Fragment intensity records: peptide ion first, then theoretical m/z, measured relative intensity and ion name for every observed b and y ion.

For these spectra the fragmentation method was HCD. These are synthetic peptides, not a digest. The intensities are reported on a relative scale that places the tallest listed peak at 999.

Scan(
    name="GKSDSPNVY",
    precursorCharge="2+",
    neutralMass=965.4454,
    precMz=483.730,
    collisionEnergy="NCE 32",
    ms2=[
    (182.081, 999, "y1"),
    (186.124, 190, "b2"),
    (273.156, 34, "b3"),
    (281.150, 135, "y2"),
    (286.637, 81, "b6++"),
    (343.659, 64, "b7++"),
    (388.183, 129, "b4"),
    (393.193, 37, "b8++"),
    (475.215, 472, "b5"),
    (492.245, 34, "y4"),
    (572.267, 106, "b6"),
    (686.310, 986, "b7"),
    (785.379, 220, "b8")
]
)

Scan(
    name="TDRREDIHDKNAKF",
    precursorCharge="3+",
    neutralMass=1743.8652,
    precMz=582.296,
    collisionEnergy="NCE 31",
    ms2=[
    (166.086, 109, "y1"),
    (217.082, 65, "b2"),
    (265.146, 35, "b4++"),
    (294.181, 215, "y2"),
    (329.667, 43, "b5++"),
    (365.218, 31, "y3"),
    (387.180, 999, "b6++"),
    (443.723, 42, "b7++"),
    (486.767, 41, "y8++"),
    (512.252, 165, "b8++"),
    (529.284, 28, "b4"),
    (569.765, 581, "b9++"),
    (607.356, 87, "y5"),
    (633.813, 191, "b10++"),
    (690.834, 336, "b11++"),
    (726.353, 598, "b12++"),
    (773.354, 119, "b6"),
    (790.400, 121, "b13++"),
    (859.442, 23, "y7"),
    (972.526, 90, "y8")
]
)

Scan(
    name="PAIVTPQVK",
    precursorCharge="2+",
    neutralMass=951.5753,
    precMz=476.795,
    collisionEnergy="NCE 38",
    ms2=[
    (147.113, 93, "y1"),
    (169.097, 965, "b2"),
    (246.181, 151, "y2"),
    (282.181, 225, "b3"),
    (374.240, 59, "y3"),
    (381.250, 46, "b4"),
    (471.293, 999, "y4"),
    (482.297, 64, "b5"),
    (572.340, 255, "y5"),
    (579.350, 11, "b6"),
    (671.409, 180, "y6"),
    (707.409, 9, "b7"),
    (784.493, 156, "y7"),
    (855.530, 167, "y8")
]
)

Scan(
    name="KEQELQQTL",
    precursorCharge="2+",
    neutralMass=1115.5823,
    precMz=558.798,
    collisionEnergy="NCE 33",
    ms2=[
    (132.102, 730, "y1"),
    (233.150, 999, "y2"),
    (515.246, 316, "b4"),
    (628.330, 764, "b5"),
    (756.389, 744, "b6"),
    (884.447, 381, "b7")
]
)

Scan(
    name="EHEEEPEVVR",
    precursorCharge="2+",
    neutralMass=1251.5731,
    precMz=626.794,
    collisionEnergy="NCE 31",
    ms2=[
    (175.119, 207, "y1"),
    (267.109, 979, "b2"),
    (274.187, 75, "y2"),
    (300.179, 9, "y5++"),
    (373.256, 130, "y3"),
    (376.148, 2, "b6++"),
    (396.151, 319, "b3"),
    (440.670, 3, "b7++"),
    (493.743, 2, "y8++"),
    (502.298, 30, "y4"),
    (525.194, 97, "b4"),
    (562.273, 565, "y9++"),
    (599.351, 999, "y5"),
    (654.237, 77, "b5"),
    (728.394, 309, "y6"),
    (751.289, 4, "b6"),
    (857.436, 509, "y7"),
    (880.332, 15, "b7"),
    (979.400, 14, "b8"),
    (986.479, 847, "y8"),
    (1078.469, 6, "b9"),
    (1123.538, 4, "y9")
]
)

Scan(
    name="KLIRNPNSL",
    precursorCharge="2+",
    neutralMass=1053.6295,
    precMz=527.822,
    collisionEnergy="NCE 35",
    ms2=[
    (132.102, 242, "y1"),
    (219.134, 561, "y2"),
    (242.186, 194, "b2"),
    (256.189, 2, "b4++"),
    (313.211, 63, "b5++"),
    (333.177, 48, "y3"),
    (355.270, 95, "b3"),
    (361.737, 130, "b6++"),
    (418.759, 476, "b7++"),
    (430.230, 212, "y4"),
    (462.275, 465, "b8++"),
    (463.775, 6, "y8++"),
    (511.371, 141, "b4"),
    (544.273, 47, "y5"),
    (625.414, 299, "b5"),
    (700.374, 290, "y6"),
    (722.467, 35, "b6"),
    (813.458, 999, "y7"),
    (836.510, 265, "b7"),
    (923.542, 47, "b8"),
    (926.542, 747, "y8")
]
)

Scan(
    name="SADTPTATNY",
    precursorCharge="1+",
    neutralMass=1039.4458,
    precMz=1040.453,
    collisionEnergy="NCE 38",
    ms2=[
    (159.076, 777, "b2"),
    (182.081, 73, "y1"),
    (274.103, 999, "b3"),
    (296.124, 519, "y2"),
    (375.151, 767, "b4"),
    (397.172, 312, "y3"),
    (468.209, 538, "y4"),
    (472.204, 95, "b5"),
    (569.257, 93, "y5"),
    (573.251, 34, "b6"),
    (644.289, 77, "b7"),
    (666.309, 139, "y6"),
    (745.336, 12, "b8")
]
)

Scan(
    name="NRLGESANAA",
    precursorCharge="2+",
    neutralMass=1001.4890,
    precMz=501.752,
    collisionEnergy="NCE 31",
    ms2=[
    (161.092, 373, "y2"),
    (271.151, 158, "b2"),
    (275.135, 44, "y3"),
    (285.653, 23, "b5++"),
    (364.688, 69, "b7++"),
    (384.235, 69, "b3"),
    (421.709, 98, "b8++"),
    (441.257, 56, "b4"),
    (457.228, 345, "b9++"),
    (570.299, 316, "b5"),
    (657.331, 453, "b6"),
    (728.369, 788, "b7"),
    (842.411, 999, "b8"),
    (913.449, 53, "b9")
]
)

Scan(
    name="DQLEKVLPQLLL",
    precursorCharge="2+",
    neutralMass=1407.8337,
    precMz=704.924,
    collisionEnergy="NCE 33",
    ms2=[
    (132.102, 49, "y1"),
    (244.093, 881, "b2"),
    (245.186, 633, "y2"),
    (357.177, 282, "b3"),
    (358.270, 43, "y3"),
    (413.737, 42, "b7++"),
    (462.263, 202, "b8++"),
    (486.219, 244, "b4"),
    (486.329, 13, "y4"),
    (526.293, 703, "b9++"),
    (582.835, 331, "b10++"),
    (583.381, 573, "y5"),
    (614.314, 81, "b5"),
    (639.377, 16, "b11++"),
    (696.465, 37, "y6"),
    (713.383, 406, "b6"),
    (826.467, 999, "b7"),
    (923.520, 34, "b8"),
    (1051.578, 759, "b9"),
    (1164.662, 343, "b10"),
    (1277.746, 10, "b11")
]
)

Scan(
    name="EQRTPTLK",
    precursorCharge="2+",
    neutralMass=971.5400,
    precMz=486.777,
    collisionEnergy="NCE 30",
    ms2=[
    (147.113, 999, "y1"),
    (260.197, 154, "y2"),
    (422.256, 439, "y7++"),
    (713.358, 809, "b6"),
    (826.442, 515, "b7")
]
)

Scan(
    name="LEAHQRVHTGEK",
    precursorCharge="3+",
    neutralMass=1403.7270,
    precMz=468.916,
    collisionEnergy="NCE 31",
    ms2=[
    (147.113, 268, "y1"),
    (243.134, 301, "b2"),
    (434.225, 74, "y4"),
    (477.759, 107, "y8++"),
    (546.289, 230, "y9++"),
    (581.807, 999, "y10++"),
    (629.818, 167, "b11++"),
    (646.329, 619, "y11++")
]
)